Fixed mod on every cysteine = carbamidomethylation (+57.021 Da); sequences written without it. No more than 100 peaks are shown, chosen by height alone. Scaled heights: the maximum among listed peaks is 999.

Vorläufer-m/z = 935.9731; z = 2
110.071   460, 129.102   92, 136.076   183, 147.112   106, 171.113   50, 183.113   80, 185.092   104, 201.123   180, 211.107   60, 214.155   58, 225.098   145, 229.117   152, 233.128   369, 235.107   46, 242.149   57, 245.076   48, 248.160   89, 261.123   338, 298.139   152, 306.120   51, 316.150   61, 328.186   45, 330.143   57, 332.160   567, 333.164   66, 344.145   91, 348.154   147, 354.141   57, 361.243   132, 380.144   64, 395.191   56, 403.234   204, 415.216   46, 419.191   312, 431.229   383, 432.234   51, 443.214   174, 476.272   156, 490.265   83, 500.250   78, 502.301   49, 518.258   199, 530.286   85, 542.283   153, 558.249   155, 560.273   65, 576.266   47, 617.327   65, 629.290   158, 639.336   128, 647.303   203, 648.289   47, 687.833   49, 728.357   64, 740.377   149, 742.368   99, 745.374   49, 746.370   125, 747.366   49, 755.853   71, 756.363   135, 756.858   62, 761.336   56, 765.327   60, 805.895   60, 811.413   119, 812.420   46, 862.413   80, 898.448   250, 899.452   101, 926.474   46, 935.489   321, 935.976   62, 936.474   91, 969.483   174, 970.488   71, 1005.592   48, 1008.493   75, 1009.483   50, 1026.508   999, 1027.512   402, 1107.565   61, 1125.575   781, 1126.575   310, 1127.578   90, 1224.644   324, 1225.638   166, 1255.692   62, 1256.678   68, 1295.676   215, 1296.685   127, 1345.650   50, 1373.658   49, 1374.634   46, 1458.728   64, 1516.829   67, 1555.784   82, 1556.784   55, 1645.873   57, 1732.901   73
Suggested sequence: EVSPYAVVGASATYDLTK
ID confidence: confident
PTMs: none
Elemental formula: C84H131N19O29
Theoretical neutral mass: 1869.9360 Da
Precursor error: -2.3 ppm
Share of listed intensity explained: 71%
Bonds covered: 16 of 17
Precursor neutral mass: 1869.932 Da
Fragment ions: y1 = 147.112, y2 = 248.160, y3 = 361.243, y4 = 476.272, y5 = 639.336, y6 = 740.377, y7 = 811.413, y8 = 898.448, y9 = 969.483, y10 = 1026.508, y11 = 1125.575, y12 = 1224.644, y13 = 1295.676, y14 = 1458.728, y15 = 1555.784, b2 = 229.117, b3 = 316.150, b5 = 576.266, b6 = 647.303, b7 = 746.370, y1-H2O = 129.102, y10-H2O = 1008.493, y10-NH3 = 1009.483, y11-H2O = 1107.565, b2-H2O = 211.107, b3-H2O = 298.139, b4-H2O = 395.191, b5-H2O = 558.249, b6-H2O = 629.290, b7-H2O = 728.357, a2 = 201.123, precursor++ = 935.976, AV internal = 171.113, SP internal = 185.092, PY-CO internal = 233.128, YA internal = 235.107, PY internal = 261.123, SPY-H2O internal = 330.143, PYA internal = 332.160, SPY internal = 348.154, TYD internal = 380.144, SPYA internal = 419.191, PYAV internal = 431.229, imm. Y = 136.076, PYA internal 13C = 333.164, PYAV internal 13C = 432.234, y7 13C = 812.420, y8 13C = 899.452, precursor++ 13C = 936.474, y9 13C = 970.488, y10 13C = 1027.512, y11 13C = 1126.575, y11 13C2 = 1127.578, y12 13C = 1225.638, y13 13C = 1296.685, y15 13C = 1556.784

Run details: Enzymatic digestion was performed using trypsin. The spectra come from Q Exactive, and fragmentation was by HCD.